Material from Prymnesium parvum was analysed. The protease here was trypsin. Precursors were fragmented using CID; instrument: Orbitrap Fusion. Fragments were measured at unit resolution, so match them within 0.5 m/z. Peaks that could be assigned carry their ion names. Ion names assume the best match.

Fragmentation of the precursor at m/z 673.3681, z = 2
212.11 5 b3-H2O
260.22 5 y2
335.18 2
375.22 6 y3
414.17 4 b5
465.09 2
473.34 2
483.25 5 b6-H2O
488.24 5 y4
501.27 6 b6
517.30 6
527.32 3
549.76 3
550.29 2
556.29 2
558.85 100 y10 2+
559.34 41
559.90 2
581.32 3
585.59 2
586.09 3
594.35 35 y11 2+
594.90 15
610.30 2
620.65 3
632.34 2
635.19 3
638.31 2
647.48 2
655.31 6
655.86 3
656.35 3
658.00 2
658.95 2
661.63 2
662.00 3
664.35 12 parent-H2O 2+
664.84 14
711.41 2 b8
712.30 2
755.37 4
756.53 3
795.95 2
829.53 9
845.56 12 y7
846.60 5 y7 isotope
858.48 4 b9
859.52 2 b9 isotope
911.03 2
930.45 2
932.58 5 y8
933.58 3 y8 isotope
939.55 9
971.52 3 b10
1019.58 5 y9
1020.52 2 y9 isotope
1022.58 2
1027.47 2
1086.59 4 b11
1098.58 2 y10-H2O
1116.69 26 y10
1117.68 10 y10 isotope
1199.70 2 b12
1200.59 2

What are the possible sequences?
ASAPSSPLFLDLK
Certainty: 99%

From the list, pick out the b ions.
b5, b6, b8, b9, b10, b11 and b12.

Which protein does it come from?
Orotidine 5'-phosphate decarboxylase (AB1Y20_012056, A0AB34IQP4), residues 49 to 61.